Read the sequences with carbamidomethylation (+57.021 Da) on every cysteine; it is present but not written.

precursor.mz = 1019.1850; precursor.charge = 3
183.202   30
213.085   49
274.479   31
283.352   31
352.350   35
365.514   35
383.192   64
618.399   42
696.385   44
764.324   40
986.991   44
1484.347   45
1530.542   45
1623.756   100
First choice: PDLGGAIPLGDSLLLPAACESGGPTPSLSHR
How sure: 60%
Other contenders: none close
Precursor neutral mass: 3054.533 Da
Peak assignments: 696.385 [y6], 1623.756 [y16], 213.085 [b2], 383.192 [b4]

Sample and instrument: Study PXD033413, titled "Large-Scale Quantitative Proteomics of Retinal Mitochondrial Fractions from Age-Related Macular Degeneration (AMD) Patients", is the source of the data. The sample under study is from Homo sapiens. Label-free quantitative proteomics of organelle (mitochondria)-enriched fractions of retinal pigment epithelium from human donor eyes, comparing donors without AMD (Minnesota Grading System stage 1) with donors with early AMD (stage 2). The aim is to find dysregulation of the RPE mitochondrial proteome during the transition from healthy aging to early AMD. Experimental condition: material: retinal pigment epithelium, organelle-enriched fraction; clinical group: early AMD (Minnesota Grading System stage 2). Digestion was done with trypsin. The peptides were measured on Orbitrap Fusion Lumos.